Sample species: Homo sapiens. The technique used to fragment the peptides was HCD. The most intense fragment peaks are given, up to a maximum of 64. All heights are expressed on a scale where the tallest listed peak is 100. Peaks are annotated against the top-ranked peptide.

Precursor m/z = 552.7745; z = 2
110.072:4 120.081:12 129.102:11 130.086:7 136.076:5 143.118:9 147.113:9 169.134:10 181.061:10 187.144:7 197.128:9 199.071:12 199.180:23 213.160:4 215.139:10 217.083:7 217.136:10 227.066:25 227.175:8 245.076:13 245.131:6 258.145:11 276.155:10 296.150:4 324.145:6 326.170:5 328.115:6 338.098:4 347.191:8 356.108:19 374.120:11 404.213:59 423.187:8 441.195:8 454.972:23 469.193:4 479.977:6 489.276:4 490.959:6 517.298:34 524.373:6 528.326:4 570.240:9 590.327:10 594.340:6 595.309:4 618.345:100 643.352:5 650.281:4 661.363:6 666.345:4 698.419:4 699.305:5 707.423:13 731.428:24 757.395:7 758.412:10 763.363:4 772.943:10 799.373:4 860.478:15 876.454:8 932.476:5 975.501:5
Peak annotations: 147.113 is y1 | 276.155 is y2 | 347.191 is y3 | 404.213 is y4 | 517.298 is y5 | 618.345 is y6 | 731.428 is y7 | 860.478 is y8 | 975.501 is y9 | 245.076 is b2 | 374.120 is b3 | 129.102 is y1-H2O | 130.086 is y1-NH3 | 258.145 is y2-H2O | 227.066 is b2-H2O | 356.108 is b3-H2O | 469.193 is b4-H2O | 570.240 is b5-H2O | 217.083 is a2 | 187.144 is int IT-CO | 197.128 is int IT-H2O | 215.139 is int IT
Proposed peptide: EDEITIGAEK - confident, 99%
Chemical formula: C46H77N11O20
Mass error: -0.2 ppm
Intensity explained: 57%
Cleavages seen: 9 of 9
Protein: Zeta-sarcoglycan (SGCZ, Q96LD1)
Protein positions: 156-165
Measured neutral mass: 1103.534 Da